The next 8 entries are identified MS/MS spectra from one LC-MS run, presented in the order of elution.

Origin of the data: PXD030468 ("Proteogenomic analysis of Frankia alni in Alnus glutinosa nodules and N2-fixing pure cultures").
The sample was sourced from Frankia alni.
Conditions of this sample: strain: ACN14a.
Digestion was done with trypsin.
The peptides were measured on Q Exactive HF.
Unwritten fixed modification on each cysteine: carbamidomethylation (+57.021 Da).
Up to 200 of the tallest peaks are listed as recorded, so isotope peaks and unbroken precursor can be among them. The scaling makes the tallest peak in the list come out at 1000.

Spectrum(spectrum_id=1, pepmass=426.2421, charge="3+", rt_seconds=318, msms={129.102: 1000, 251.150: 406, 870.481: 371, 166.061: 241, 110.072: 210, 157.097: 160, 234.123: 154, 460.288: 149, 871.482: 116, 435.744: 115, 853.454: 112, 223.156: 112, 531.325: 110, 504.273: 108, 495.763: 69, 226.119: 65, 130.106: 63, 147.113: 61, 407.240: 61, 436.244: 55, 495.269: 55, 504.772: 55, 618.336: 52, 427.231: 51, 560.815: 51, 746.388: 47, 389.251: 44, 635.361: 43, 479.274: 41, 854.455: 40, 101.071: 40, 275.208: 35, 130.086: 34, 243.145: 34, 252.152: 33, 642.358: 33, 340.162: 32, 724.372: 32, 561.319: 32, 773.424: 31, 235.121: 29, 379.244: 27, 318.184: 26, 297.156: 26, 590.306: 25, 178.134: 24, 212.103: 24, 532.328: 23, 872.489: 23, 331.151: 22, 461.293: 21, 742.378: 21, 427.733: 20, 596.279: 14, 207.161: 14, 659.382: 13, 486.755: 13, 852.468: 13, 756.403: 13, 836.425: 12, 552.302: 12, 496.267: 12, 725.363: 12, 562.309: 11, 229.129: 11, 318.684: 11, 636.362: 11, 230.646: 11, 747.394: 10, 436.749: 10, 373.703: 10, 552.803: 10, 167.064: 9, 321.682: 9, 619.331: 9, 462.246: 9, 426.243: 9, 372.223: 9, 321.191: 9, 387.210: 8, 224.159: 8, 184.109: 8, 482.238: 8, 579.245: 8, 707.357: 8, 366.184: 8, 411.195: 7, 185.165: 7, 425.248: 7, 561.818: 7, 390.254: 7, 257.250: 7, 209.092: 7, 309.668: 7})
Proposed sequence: GVIHPNQAANKK [almost certain]
Share of listed intensity explained: 80%
Fragment matches: a2 at 129.102, internal IH at 251.150, y8 at 870.481, imm. H at 110.072, b2 at 157.097, y4 at 460.288, y8 iso1 at 871.482, y8++ at 435.744, y8-NH3 at 853.454, internal IH-CO at 223.156, y5 at 531.325, y9++ at 504.273, y9-NH3++ at 495.763, a2 iso1 at 130.106, y1 at 147.113, b4 at 407.240, y8++ iso1 at 436.244, y9++ iso1 at 504.772, b6 at 618.336, y10++ at 560.815, b7 at 746.388, y3 at 389.251, y8-NH3 iso1 at 854.455, imm. Q at 101.071, y2 at 275.208, y1-NH3 at 130.086, internal NK at 243.145, internal IH iso1 at 252.152, y6-NH3 at 642.358, internal PNQ at 340.162, y10++ iso1 at 561.319, y7 at 773.424, internal HP at 235.121, a4 at 379.244, internal PN at 212.103, y5 iso1 at 532.328, y8 iso2 at 872.489, y4 iso1 at 461.293, internal PNQAAN at 596.279, y6 at 659.382, y7-NH3 at 756.403, y10-NH3++ at 552.302, y9-NH3++ iso1 at 496.267, y4++ at 230.646, b7 iso1 at 747.394, y8++ iso2 at 436.749, b7++ at 373.703, y10-NH3++ iso1 at 552.803, y6-NH3++ at 321.682, internal IHPN at 462.246, precursor+++ at 426.243, y3-NH3 at 372.223, internal IH-CO iso1 at 224.159, internal PN-CO at 184.109, internal PNQAA at 482.238, y10++ iso2 at 561.818, y3 iso1 at 390.254, b6++ at 309.668

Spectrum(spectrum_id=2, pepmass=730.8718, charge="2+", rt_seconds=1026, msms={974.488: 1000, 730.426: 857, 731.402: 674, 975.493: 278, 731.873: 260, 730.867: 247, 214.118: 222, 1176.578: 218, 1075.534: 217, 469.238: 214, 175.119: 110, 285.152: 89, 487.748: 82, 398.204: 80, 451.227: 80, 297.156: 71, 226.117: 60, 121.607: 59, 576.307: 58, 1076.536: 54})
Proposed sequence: AAAATTPTAEGATATR [highly likely]
Share of listed intensity explained: 57%
Fragment matches: y10 at 974.488, y10 iso1 at 975.493, precursor++ at 730.867, b3 at 214.118, y12 at 1176.578, y11 at 1075.534, b6-H2O at 469.238, y1 at 175.119, b4 at 285.152, y10++ at 487.748, y6 at 576.307, y11 iso1 at 1076.536

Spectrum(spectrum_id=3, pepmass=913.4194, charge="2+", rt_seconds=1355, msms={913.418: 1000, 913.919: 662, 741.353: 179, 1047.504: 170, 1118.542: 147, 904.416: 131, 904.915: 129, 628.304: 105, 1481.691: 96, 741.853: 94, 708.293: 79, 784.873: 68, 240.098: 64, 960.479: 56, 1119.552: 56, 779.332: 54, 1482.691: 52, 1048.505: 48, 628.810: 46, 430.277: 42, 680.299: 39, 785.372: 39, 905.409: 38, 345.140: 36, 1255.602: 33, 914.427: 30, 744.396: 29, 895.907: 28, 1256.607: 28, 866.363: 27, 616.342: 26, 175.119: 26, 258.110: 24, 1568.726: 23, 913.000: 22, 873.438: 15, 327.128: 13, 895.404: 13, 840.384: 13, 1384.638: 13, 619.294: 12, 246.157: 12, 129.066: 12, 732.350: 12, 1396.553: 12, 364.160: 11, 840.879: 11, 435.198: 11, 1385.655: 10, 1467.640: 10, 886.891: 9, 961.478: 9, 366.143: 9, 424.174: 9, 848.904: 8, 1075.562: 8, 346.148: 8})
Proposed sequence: (ac)-SQSPEHASSEQGEALAR [almost certain]
Share of listed intensity explained: 96%
Fragment matches: precursor++ at 913.418, precursor++ iso1 at 913.919, y14++ at 741.353, y10 at 1047.504, y11 at 1118.542, precursor-H2O++ at 904.416, precursor-H2O++ iso1 at 904.915, y12++ at 628.304, y14 at 1481.691, y14++ iso1 at 741.853, b6 at 708.293, y15++ at 784.873, b2-H2O at 240.098, y9 at 960.479, y11 iso1 at 1119.552, b7 at 779.332, y14 iso1 at 1482.691, y10 iso1 at 1048.505, y12++ iso1 at 628.810, y4 at 430.277, a6 at 680.299, y15++ iso1 at 785.372, b3 at 345.140, y12 at 1255.602, precursor++ iso2 at 914.427, y7 at 744.396, y12 iso1 at 1256.607, b8 at 866.363, y6 at 616.342, y1 at 175.119, b2 at 258.110, y15 at 1568.726, y8 at 873.438, b3-H2O at 327.128, y16-NH3++ at 840.384, y13 at 1384.638, y12-H2O++ at 619.294, y2 at 246.157, y14-H2O++ at 732.350, b13 at 1396.553, internal PEH at 364.160, y16-NH3++ iso1 at 840.879, internal PEHA at 435.198, y9 iso1 at 961.478, y16++ at 848.904, internal PEH-H2O at 346.148

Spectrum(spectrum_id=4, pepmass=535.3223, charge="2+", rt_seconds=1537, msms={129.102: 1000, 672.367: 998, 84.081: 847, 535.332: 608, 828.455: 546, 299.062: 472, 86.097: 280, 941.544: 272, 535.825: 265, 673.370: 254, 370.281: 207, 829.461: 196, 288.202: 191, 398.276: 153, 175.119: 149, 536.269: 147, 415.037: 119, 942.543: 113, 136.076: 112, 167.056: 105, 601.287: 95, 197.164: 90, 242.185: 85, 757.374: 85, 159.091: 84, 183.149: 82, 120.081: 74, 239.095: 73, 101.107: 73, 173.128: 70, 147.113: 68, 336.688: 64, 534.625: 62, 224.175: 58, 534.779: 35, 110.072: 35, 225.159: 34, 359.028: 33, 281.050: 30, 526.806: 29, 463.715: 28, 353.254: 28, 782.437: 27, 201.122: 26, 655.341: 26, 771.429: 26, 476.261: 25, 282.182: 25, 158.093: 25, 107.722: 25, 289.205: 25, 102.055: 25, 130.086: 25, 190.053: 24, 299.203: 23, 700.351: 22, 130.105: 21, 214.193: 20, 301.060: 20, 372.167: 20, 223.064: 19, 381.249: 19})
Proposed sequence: KLGVPSAEIR [almost certain]
Share of listed intensity explained: 54%
Fragment matches: y6 at 672.367, imm. K-NH3 at 84.081, y8 at 828.455, imm. L/I at 86.097, y9 at 941.544, y6 iso1 at 673.370, a4 at 370.281, y8 iso1 at 829.461, y2 at 288.202, b4 at 398.276, y1 at 175.119, y9 iso1 at 942.543, b2 at 242.185, a1 at 101.107, y6++ at 336.688, b2-H2O at 224.175, b2-NH3 at 225.159, precursor-NH3++ at 526.806, b8 at 782.437, y6-NH3 at 655.341, y7 at 771.429, b3-NH3 at 282.182, y1-NH3 at 158.093, y2 iso1 at 289.205, imm. E at 102.055, b3 at 299.203, a2 at 214.193, b4-NH3 at 381.249

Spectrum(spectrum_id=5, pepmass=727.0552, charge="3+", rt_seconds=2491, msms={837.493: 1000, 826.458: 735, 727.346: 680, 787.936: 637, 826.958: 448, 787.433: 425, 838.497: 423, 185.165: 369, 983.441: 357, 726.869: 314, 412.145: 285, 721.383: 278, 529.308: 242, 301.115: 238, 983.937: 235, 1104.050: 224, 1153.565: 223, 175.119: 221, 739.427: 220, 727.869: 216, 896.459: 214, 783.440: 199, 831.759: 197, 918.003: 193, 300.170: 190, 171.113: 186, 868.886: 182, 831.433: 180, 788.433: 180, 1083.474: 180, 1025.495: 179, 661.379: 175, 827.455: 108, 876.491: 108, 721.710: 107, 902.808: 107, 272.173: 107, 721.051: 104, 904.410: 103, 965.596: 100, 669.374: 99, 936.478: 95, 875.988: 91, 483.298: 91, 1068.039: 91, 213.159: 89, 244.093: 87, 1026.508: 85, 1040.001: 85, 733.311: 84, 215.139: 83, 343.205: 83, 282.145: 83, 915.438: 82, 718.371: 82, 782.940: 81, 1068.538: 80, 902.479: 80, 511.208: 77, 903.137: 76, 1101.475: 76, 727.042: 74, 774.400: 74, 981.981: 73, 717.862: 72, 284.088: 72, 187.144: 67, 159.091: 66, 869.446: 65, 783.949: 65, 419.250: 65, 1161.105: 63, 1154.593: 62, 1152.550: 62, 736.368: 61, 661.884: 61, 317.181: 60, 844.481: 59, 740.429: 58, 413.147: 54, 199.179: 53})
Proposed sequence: QGDQVSSGVGADIKPGNALPLR [highly likely]
Share of listed intensity explained: 39%
Fragment matches: y8 at 837.493, y17++ at 826.458, y17++ iso1 at 826.958, y8 iso1 at 838.497, b4-NH3 at 412.145, precursor-NH3+++ at 721.383, b3 at 301.115, y1 at 175.119, y15++ at 739.427, b12-H2O at 1083.474, y13++ at 661.379, y17++ iso2 at 827.455, y18++ iso1 at 876.491, precursor-H2O+++ at 721.051, y9 at 965.596, y18++ at 875.988, y9++ at 483.298, internal GAD at 244.093, y16++ at 782.940, b5-NH3 at 511.208, b12 at 1101.475, b3-NH3 at 284.088, y8++ at 419.250, y13++ iso1 at 661.884, b4-NH3 iso1 at 413.147

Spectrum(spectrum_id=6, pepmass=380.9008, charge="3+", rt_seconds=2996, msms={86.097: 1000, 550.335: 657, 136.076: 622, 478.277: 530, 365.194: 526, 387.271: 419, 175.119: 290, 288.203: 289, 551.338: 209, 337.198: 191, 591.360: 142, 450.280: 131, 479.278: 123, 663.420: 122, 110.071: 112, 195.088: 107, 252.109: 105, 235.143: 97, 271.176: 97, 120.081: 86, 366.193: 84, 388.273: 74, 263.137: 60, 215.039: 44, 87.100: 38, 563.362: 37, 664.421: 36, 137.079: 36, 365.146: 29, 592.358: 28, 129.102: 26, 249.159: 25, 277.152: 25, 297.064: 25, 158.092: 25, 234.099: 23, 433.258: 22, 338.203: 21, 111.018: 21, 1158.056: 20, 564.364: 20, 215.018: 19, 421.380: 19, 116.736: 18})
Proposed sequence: HGGILLYVLR [almost certain]
Share of listed intensity explained: 92%
Fragment matches: imm. L/I at 86.097, y4 at 550.335, imm. Y at 136.076, b5 at 478.277, b4 at 365.194, y3 at 387.271, y1 at 175.119, y2 at 288.203, y4 iso1 at 551.338, a4 at 337.198, b6 at 591.360, a5 at 450.280, b5 iso1 at 479.278, y5 at 663.420, imm. H at 110.071, b2 at 195.088, b3 at 252.109, internal YV-CO at 235.143, y2-NH3 at 271.176, y3 iso1 at 388.273, internal YV at 263.137, imm. L/I iso1 at 87.100, y5 iso1 at 664.421, imm. Y iso1 at 137.079, internal LY-CO at 249.159, internal LY at 277.152, y1-NH3 at 158.092, b3-H2O at 234.099, a4 iso1 at 338.203

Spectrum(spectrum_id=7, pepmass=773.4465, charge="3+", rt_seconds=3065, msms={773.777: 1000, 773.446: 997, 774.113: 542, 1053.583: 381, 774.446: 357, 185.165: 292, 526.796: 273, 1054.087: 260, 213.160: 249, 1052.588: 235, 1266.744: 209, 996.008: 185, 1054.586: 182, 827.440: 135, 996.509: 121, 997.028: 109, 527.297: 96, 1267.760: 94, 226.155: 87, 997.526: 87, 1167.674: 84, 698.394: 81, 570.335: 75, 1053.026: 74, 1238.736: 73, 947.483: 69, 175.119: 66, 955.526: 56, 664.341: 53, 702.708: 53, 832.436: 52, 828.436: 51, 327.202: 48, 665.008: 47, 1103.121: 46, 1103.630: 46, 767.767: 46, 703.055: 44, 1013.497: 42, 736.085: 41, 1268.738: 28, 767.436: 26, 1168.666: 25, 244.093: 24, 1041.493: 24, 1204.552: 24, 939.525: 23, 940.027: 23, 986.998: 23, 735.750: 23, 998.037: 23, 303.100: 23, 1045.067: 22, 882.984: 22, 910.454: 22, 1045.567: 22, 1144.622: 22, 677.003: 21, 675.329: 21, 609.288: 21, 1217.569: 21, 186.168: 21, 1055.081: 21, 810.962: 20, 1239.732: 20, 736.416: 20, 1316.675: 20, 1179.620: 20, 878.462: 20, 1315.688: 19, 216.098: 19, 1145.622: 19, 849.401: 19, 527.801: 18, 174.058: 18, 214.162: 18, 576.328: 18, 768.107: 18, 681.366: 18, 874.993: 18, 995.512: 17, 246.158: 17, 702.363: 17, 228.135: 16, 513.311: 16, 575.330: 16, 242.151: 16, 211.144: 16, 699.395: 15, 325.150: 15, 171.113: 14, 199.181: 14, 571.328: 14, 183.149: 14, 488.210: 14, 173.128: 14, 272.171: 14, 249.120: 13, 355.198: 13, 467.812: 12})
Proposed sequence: IVLDLERLSQVPKEQGGPLAR [almost certain]
Share of listed intensity explained: 82%
Fragment matches: precursor+++ iso1 at 773.777, precursor+++ at 773.446, precursor+++ iso2 at 774.113, y19++ at 1053.583, precursor+++ iso3 at 774.446, a2 at 185.165, y10++ at 526.796, y19++ iso1 at 1054.087, b2 at 213.160, y10 at 1052.588, b11 at 1266.744, y19++ iso2 at 1054.586, y8 at 827.440, y18++ at 997.028, y10++ iso1 at 527.297, internal PK at 226.155, y18++ iso1 at 997.526, b10 at 1167.674, y7 at 698.394, y6 at 570.335, a11 at 1238.736, y1 at 175.119, y9 at 955.526, y8 iso1 at 828.436, y20++ at 1103.121, y20++ iso1 at 1103.630, precursor-NH3+++ at 767.767, y20+++ iso1 at 736.085, precursor-H2O+++ at 767.436, y17++ at 939.525, y17++ iso1 at 940.027, y20+++ at 735.750, y19-NH3++ at 1045.067, y16++ at 882.984, y19-NH3++ iso1 at 1045.567, a2 iso1 at 186.168, y19++ iso3 at 1055.081, b14++ at 810.962, a11 iso1 at 1239.732, y20+++ iso2 at 736.416, internal SQ at 216.098, y10++ iso2 at 527.801, b2 iso1 at 214.162, y11++ at 576.328, precursor-NH3+++ iso1 at 768.107, y7-NH3 at 681.366, b15++ at 874.993, y2 at 246.158, internal QV at 228.135, y5 at 513.311, b10-H2O++ at 575.330, internal PL at 211.144, y7 iso1 at 699.395, internal PL-CO at 183.149, internal PKE at 355.198

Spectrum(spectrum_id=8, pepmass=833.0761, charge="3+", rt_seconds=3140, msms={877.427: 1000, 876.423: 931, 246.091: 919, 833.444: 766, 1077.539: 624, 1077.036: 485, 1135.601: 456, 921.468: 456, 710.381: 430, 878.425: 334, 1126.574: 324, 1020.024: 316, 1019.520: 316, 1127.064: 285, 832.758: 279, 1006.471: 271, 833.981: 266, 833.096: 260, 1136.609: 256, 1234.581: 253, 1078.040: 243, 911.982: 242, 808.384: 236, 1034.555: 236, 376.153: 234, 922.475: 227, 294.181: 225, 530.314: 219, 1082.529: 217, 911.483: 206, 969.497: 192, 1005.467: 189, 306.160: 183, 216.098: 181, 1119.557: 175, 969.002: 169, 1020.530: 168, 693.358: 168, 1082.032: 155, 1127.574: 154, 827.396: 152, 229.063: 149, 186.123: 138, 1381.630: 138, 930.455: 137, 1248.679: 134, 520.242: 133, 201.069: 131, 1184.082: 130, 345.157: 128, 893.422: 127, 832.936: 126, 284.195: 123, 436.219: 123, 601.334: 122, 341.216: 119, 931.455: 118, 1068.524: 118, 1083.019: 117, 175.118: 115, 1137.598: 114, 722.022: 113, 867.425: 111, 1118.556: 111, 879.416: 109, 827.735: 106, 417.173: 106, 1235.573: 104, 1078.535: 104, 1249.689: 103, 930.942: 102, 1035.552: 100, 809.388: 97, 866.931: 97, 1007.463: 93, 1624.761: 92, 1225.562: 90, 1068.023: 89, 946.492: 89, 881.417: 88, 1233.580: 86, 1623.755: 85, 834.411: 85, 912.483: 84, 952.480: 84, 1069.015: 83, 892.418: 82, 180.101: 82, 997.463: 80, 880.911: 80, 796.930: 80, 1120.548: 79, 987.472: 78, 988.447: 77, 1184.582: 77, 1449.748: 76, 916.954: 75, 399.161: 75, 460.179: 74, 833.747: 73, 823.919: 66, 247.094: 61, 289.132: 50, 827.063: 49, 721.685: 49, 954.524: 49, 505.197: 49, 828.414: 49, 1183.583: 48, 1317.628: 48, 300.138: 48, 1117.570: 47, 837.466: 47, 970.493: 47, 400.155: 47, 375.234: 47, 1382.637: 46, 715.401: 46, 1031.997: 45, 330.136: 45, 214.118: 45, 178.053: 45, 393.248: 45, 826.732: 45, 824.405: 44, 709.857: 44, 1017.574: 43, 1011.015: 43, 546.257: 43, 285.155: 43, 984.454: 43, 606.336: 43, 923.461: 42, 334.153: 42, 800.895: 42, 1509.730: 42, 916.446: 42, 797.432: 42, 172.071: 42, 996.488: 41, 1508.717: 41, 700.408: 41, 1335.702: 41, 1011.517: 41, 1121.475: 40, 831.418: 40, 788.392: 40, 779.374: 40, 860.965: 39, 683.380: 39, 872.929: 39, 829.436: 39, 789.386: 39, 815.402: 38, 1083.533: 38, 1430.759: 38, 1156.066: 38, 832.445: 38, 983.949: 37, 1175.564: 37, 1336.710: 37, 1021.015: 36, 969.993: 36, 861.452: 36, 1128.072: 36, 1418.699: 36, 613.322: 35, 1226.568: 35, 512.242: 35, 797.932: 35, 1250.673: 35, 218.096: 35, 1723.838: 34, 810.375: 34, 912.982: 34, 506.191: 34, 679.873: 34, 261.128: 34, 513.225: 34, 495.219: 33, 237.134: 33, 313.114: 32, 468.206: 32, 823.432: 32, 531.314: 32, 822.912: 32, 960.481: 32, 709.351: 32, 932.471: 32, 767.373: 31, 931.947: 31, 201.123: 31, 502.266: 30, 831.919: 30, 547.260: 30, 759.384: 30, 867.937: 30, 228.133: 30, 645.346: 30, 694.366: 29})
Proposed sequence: MNVDTDTQYAFTRPIVDHVFK [almost certain]
Share of listed intensity explained: 33%
Fragment matches: b15++ at 877.427, b2 at 246.091, y18++ iso1 at 1077.539, y18++ at 1077.036, y19++ at 1126.574, y17++ iso1 at 1020.024, y17++ at 1019.520, y18++ iso2 at 1078.040, y15++ iso1 at 911.982, y2 at 294.181, y4 at 530.314, y15++ at 911.483, y16++ iso1 at 969.497, y16++ at 969.002, y17++ iso2 at 1020.530, precursor-NH3+++ at 827.396, b2-NH3 at 229.063, y20++ iso1 at 1184.082, b3 at 345.157, y18-H2O++ iso1 at 1068.524, precursor-NH3+++ iso1 at 827.735, y18++ iso3 at 1078.535, y18-H2O++ at 1068.023, y15++ iso2 at 912.483, y13++ at 796.930, y20++ iso2 at 1184.582, b4 at 460.179, b2 iso1 at 247.094, y8 at 954.524, y20++ at 1183.583, y19-H2O++ at 1117.570, y16++ iso3 at 970.493, y12++ at 715.401, y3 at 393.248, y17-NH3++ at 1011.015, y10++ at 606.336, y13++ iso1 at 797.432, y17-NH3++ iso1 at 1011.517, b10-H2O at 1121.475, y14++ at 860.965, y16++ iso2 at 969.993, y13++ iso2 at 797.932, a2 at 218.096, y15++ iso3 at 912.982, y11++ at 679.873, y4 iso1 at 531.314, y16-NH3++ at 960.481, y5 at 645.346